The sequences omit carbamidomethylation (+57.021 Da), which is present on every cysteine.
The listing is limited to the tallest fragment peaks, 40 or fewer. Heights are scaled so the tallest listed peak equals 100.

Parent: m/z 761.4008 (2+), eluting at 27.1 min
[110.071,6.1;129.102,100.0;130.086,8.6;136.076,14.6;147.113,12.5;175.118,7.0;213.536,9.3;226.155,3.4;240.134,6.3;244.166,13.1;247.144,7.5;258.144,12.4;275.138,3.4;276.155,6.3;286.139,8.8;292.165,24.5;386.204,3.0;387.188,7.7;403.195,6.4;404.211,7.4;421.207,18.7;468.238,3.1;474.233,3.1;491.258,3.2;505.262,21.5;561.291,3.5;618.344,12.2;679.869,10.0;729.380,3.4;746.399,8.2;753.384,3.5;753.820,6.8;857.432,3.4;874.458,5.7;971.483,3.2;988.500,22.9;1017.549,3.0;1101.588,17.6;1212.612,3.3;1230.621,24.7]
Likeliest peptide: YKEINQQLTQEK 0.99
PTMs: none | Formula: C66H108N18O23 | Monoisotopic mass: 1520.7835 Da | Cleavages seen: 11 of 11 | Protein: Uncharacterized protein (DPMN_088340, A0A9D4QX75) | Residues: 261-272 | Neutral mass: 1520.787 Da | Stretches of unproven order: none
Explained peaks: [(147.113, "y1 +K"), (276.155, "y2 +E"), (404.211, "y3 +Q"), (505.262, "y4 +T"), (618.344, "y5 +L"), (746.399, "y6 +Q"), (874.458, "y7 +Q"), (988.500, "y8 +N"), (1101.588, "y9 +I"), (1230.621, "y10 +E"), (679.869, "y11²⁺ +K"), (292.165, "b2 +YK"), (421.207, "b3 +E"), (1017.549, "b8"), (129.102, "y1-H2O"), (130.086, "y1-NH3"), (258.144, "y2-H2O"), (386.204, "y3-H2O"), (387.188, "y3-NH3"), (729.380, "y6-NH3"), (857.432, "y7-NH3"), (971.483, "y8-NH3"), (1212.612, "y10-H2O"), (275.138, "b2-NH3"), (403.195, "b3-H2O"), (136.076, "Y immonium")]

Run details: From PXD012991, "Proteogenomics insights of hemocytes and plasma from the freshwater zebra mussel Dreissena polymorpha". The sample was sourced from Dreissena polymorpha. Proteogenomic study of zebra mussel hemolymph combining RNA-seq-derived protein databases with shotgun proteomics to discover immune proteins in hemocytes and plasma. Four hemolymph-derived protein samples were analysed. Protein digestion was performed with trypsin. Data acquired on Q Exactive.